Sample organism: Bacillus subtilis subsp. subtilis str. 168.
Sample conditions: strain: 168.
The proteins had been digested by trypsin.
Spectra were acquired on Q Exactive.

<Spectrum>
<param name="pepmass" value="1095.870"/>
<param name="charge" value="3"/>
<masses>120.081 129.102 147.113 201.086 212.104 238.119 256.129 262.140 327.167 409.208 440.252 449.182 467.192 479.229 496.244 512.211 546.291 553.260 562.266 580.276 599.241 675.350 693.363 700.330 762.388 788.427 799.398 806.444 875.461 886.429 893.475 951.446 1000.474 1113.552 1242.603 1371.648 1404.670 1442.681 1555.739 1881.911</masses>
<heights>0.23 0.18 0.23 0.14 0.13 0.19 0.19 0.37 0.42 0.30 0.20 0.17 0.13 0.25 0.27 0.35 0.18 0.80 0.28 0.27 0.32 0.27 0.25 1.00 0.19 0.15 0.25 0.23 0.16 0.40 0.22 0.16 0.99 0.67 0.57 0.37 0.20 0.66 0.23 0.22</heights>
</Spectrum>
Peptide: LFW(diox)TLLSPNGGGEPTGALAEEINSVFGSFDK - strong
Formula: C149H221N35O49 | Monoisotopic mass: 3284.5877 Da | Matched intensity: 93% | Bonds covered: 19 of 30 | Species: Bacillus subtilis | Order not shown by the fragments: L1-W3, P8-E13, P14-L18
Assigned peaks:
700.330,y6
1000.474,y9
553.260,y5
1113.552,y10
1442.681,y13
1242.603,y11
327.167,internal-PTGA
886.429,y8
1371.648,y12
262.140,y2
512.211,internal-PNGGGE
409.208,y3
562.266,b4-H2O
496.244,y4
580.276,b4
675.350,b5-H2O
799.398,y7
479.229,b3
693.363,b5
806.444,b6
147.113,y1
120.081,imm F
1881.911,y18
893.475,b7
440.252,internal-PTGAL
1404.670,b13
256.129,internal-PTG
238.119,internal-PTG-H2O
546.291,internal-W(diox)TLL
129.102,y1-H2O
449.182,internal-FW(diox)T-H2O
875.461,b7-H2O
788.427,b6-H2O
201.086,internal-AE
467.192,internal-FW(diox)T
212.104,internal-PN